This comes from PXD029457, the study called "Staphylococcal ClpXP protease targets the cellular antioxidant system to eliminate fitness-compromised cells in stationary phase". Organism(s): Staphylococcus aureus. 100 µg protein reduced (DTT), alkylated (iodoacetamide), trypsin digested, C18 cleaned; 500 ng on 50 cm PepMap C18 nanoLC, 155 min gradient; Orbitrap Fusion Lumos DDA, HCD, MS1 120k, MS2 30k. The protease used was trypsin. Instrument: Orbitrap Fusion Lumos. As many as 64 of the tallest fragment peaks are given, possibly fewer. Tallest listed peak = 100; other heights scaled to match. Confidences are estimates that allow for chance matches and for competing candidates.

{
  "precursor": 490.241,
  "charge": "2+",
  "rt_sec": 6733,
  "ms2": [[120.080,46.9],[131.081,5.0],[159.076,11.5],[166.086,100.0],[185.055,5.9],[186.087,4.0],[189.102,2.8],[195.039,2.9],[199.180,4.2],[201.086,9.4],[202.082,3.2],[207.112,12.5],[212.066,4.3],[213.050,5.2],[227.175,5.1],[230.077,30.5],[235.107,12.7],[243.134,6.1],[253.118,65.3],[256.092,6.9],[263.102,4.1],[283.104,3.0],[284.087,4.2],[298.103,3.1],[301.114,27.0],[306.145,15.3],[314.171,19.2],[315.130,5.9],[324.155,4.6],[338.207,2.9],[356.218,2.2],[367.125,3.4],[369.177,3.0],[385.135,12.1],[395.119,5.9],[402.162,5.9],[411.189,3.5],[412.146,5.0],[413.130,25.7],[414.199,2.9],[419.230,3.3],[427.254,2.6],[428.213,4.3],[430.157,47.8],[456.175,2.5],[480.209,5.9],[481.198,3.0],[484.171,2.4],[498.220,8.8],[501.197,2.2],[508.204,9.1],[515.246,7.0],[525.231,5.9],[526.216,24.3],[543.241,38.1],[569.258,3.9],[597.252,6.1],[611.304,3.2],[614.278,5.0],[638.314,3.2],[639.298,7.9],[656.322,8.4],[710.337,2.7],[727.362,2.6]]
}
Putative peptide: DNAELIASF
Match confidence: secure
PTMs: none | Theoretical neutral mass: 978.4658 Da | Matched intensity: 83% | Cleavages seen: 7 of 8 | Termini: one end was not made by the enzyme | Order not shown by the fragments: D1-N2
Fragment annotation: imm(F) = 120.080, int. AS-28 = 131.081, int. AS = 159.076, y1 = 166.086, int. NA = 186.087, int. LI-28 = 199.180, int. AE = 201.086, a2 = 202.082, b2-18 = 212.066, b2-17 = 213.050, int. LI = 227.175, b2 = 230.077, y2-18 = 235.107, int. EL = 243.134, y2 = 253.118, b3-18 = 283.104, b3-17 = 284.087, b3 = 301.114, y3-18 = 306.145, int. AEL = 314.171, int. NAE = 315.130, y3 = 324.155, int. ELI-18 = 338.207, int. ELI = 356.218, a4 = 402.162, b4-18 = 412.146, b4-17 = 413.130, y4-18 = 419.230, int. AELI = 427.254, int. NAEL = 428.213, b4 = 430.157, a5 = 515.246, b5-18 = 525.231, b5-17 = 526.216, b5 = 543.241, b6-18 = 638.314, b6-17 = 639.298, b6 = 656.322, b7-17 = 710.337, b7 = 727.362